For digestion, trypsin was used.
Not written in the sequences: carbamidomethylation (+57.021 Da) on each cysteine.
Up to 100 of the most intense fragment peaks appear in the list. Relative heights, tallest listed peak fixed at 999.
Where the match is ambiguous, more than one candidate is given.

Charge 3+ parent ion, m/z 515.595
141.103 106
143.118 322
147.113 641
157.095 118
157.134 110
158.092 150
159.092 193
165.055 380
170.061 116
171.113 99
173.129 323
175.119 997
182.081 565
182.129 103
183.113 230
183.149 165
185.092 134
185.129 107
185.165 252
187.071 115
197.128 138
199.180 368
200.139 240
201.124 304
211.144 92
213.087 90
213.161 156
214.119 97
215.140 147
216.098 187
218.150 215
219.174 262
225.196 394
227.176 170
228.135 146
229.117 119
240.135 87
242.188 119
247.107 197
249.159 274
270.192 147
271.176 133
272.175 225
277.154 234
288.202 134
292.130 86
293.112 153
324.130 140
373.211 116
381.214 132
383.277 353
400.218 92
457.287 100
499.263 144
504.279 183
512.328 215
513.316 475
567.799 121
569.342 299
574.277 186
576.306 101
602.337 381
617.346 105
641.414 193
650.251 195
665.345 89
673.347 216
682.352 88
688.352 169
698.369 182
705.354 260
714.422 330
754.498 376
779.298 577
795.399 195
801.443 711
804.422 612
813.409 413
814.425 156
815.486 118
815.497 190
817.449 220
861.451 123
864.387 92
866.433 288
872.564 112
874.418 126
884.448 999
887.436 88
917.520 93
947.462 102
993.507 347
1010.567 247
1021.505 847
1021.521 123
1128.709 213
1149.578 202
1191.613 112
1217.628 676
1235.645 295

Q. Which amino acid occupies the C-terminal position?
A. Y, that is, tyrosine.

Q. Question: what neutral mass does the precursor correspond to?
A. 1543.763 Da; that is (m/z − 1.00728) times 3.

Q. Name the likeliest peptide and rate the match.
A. RLLEGEDAHLTQY (0.99)

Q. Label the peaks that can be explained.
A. y1+ 182.081; b2+ 270.192; b3+ 383.277; b5+ 569.342; b7+ 813.409; b8+ 884.448; b9+ 1021.505; b10++ 567.799; b11+ 1235.645; b12++ 682.352; y2-H2O+ 292.130; y2-NH3+ 293.112; b7-H2O+ 795.399; b8-H2O+ 866.433; b11-H2O+ 1217.628; b12-H2O++ 673.347; a9+ 993.507; int DAH 324.130

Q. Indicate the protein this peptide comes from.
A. Keratin, type I cytoskeletal 17 (KRT17, Q04695), residues 386 to 398.